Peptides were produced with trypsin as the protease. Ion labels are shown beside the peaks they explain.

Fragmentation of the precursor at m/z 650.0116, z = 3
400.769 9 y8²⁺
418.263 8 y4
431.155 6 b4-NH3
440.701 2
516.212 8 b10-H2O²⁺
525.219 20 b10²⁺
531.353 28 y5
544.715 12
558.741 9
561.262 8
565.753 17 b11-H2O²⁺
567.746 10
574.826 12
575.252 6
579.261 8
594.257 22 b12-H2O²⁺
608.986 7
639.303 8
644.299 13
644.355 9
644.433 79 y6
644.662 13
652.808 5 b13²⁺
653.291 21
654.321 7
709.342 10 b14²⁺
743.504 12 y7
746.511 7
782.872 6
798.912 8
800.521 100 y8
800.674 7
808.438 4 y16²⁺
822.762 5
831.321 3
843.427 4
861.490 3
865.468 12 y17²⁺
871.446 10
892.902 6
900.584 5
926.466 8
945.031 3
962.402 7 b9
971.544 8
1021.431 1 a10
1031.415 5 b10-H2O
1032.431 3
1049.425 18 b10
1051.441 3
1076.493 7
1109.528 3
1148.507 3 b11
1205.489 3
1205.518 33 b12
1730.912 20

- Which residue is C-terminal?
  That is lysine (K).

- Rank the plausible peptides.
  {"AFNDARDDGSVGVIILTGK": "99%"}

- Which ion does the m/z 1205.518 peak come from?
  For m/z 1205.518, the assignment is b12: the first 12 residues (AFNDARDDGSVG), charge 1+.

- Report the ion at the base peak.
  The ion at m/z 800.521 is y8, corresponding to the last 8 residues (GVIILTGK), charge 1+.